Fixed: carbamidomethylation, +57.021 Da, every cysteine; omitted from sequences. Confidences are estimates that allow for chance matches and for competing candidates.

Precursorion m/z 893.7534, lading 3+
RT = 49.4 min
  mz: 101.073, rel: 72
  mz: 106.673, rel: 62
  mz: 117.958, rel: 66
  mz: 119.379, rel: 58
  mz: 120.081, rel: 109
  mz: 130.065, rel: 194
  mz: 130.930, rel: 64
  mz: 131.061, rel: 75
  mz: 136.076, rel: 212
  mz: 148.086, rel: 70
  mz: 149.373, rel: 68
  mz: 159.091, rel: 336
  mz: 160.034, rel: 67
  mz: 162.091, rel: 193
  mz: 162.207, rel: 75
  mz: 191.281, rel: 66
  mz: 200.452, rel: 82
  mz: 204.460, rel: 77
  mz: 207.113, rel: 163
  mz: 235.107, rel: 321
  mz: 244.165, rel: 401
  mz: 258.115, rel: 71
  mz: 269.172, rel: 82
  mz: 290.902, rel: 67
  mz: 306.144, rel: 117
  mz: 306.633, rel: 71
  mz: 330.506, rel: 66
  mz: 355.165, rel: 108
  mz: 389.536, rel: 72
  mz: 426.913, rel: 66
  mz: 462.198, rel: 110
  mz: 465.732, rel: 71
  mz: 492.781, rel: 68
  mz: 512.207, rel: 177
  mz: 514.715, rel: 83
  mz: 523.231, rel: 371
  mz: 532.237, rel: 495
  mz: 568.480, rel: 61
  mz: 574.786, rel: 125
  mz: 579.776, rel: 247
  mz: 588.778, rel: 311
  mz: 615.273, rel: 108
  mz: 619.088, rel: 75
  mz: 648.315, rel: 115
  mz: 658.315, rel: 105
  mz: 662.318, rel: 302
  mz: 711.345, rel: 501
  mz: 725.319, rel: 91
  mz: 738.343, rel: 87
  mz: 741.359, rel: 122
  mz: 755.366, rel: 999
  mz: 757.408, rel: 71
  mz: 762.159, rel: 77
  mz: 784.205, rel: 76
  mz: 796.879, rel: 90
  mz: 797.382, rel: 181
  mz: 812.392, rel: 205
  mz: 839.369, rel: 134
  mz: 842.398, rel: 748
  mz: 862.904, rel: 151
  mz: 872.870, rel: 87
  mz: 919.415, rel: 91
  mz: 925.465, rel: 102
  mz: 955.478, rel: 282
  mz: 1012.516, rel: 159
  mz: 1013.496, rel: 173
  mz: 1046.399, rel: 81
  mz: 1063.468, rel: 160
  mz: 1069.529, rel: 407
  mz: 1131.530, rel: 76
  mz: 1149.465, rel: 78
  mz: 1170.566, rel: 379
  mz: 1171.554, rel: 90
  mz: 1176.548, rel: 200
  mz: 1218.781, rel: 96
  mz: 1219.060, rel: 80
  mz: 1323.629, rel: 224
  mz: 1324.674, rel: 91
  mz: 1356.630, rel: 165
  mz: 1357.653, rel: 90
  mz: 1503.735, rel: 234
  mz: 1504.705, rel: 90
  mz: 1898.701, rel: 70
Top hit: (+42.01)-FNGGGHINHSIFWTNLSPNGGGEPK
ID confidence: 0.90
PTMs: acetylation on the N-terminus
Calculated mass: 2678.2626 Da
Share of listed intensity explained: 55%
Protein match: Superoxide dismutase [Mn], mitochondrial (SOD2, P04179)
Protein's organism: Homo sapiens
Order not fixed by the main ion series: F1-H6, I7-N8, H9-S10, N19-E23, P24-K25
Labelled peaks: 120.081 (imm F), 159.091 (imm W), 162.091 (a1), 244.165 (y2), 306.633 (b6²⁺), 512.207 (PNGGGE internal), 523.231 (b10-H2O²⁺), 532.237 (b10²⁺), 579.776 (b11-H2O²⁺), 588.778 (b11²⁺), 658.315 (y7), 662.318 (b12²⁺), 738.343 (y8-NH3), 755.366 (y8), 796.879 (b14-H2O²⁺), 839.369 (b8), 842.398 (y9), 862.904 (b15²⁺), 955.478 (y10), 1063.468 (b10), 1069.529 (y11), 1170.566 (y12), 1176.548 (b11), 1323.629 (b12), 1356.630 (y13), 1503.735 (y14)

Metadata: In terms of species, the sample is from Homo sapiens. The protease here was trypsin. Acquired with HCD fragmentation.